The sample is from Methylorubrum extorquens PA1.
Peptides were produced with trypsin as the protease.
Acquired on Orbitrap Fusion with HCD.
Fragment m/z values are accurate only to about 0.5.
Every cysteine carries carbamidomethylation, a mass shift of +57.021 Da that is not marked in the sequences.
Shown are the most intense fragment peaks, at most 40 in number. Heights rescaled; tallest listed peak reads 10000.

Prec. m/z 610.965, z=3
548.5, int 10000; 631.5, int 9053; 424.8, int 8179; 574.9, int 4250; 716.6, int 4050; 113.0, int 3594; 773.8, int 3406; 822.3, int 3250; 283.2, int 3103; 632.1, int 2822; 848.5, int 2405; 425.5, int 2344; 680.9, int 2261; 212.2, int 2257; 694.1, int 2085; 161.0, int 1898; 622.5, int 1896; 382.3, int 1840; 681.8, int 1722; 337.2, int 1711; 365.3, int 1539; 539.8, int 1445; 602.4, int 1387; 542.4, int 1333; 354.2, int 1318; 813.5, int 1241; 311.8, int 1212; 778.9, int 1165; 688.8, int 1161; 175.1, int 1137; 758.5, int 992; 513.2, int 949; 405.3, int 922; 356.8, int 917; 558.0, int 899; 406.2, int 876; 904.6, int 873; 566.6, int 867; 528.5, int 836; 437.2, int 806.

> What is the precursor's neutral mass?
1829.873 Da, found by subtracting 1.00728 from the m/z and multiplying the difference by 3.

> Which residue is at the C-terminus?
Arginine, R.

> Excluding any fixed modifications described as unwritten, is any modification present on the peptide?
No, there is none to report.

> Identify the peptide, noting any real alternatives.
GMPNAVIANDPEGKFDR (0.99)

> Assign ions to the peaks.
175.1  y1
437.2  y3
283.2  y4++
311.8  y5++
848.5  y7
424.8  y7++
574.9  y10++
631.5  y11++
680.9  y12++
716.6  y13++
773.8  y14++
822.3  y15++
548.5  y15+++
161.0  a2
622.5  y5 or y11-H2O++

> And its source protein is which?
Carbamoyl phosphate synthase small chain (carA, B7KY50), residues 158 to 174.

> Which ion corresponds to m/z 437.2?
m/z 437.2 is assigned as y3, that is, the last 3 residues (FDR), charge 1+.

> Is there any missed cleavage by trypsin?
Cleavage did not occur after K14; the total is 1.

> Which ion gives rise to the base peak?
The peak at m/z 548.5 is the ion y15+++, which here means the last 15 residues (PNAVIANDPEGKFDR), charge 3+.